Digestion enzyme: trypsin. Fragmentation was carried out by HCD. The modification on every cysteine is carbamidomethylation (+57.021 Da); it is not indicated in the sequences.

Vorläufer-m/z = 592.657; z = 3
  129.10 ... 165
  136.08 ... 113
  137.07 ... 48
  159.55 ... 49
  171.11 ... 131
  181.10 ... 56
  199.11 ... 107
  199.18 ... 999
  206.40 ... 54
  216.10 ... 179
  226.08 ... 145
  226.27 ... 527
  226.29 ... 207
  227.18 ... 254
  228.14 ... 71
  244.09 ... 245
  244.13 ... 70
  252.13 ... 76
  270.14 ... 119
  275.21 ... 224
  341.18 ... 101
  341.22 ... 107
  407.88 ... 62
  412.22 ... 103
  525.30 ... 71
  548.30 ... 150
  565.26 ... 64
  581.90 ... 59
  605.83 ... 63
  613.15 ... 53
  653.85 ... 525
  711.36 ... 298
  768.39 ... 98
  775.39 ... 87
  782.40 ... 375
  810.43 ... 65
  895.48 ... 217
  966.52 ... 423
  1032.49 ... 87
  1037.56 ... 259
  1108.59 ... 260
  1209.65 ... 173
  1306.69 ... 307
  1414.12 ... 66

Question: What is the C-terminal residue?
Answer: Lysine (K).

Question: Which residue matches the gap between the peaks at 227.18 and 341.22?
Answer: Here the gap is 114.04, a match for asparagine (N) with its residue mass of 114.04.

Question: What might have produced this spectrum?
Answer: IINEPTAAALAYGTDKK, confident, 99%

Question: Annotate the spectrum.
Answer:
| m/z | ion |
|---|---|
| 275.21 | y2 |
| 548.30 | y5 |
| 711.36 | y6 |
| 782.40 | y7 |
| 895.48 | y8 |
| 966.52 | y9 |
| 1037.56 | y10 |
| 1108.59 | y11 |
| 1209.65 | y12 |
| 1306.69 | y13 |
| 653.85 | y13++ |
| 775.39 | y15++ |
| 227.18 | b2 |
| 341.22 | b3 |
| 810.43 | b8 |
| 129.10 | y1-H2O |
| 199.18 | a2 |
| 171.11 | int(PT-CO) |
| 181.10 | int(PT-H2O) |
| 199.11 | int(PT) |
| 216.10 | int(NE-CO) |
| 226.08 | int(NE-H2O) |
| 228.14 | int(IN) |
| 244.09 | int(NE) |
| 244.13 | int(DK) |
| 252.13 | int(PTA-H2O) |
| 270.14 | int(PTA) |
| 341.18 | int(PTAA) |
| 412.22 | int(PTAAA) |
| 525.30 | int(PTAAAL) |
| 136.08 | Imm-Y |

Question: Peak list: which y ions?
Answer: y2, y5, y6, y7, y8, y9, y10, y11, y12, y13 and y15.

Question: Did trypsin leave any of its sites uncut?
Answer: Cleavage did not occur after K16; the total is 1.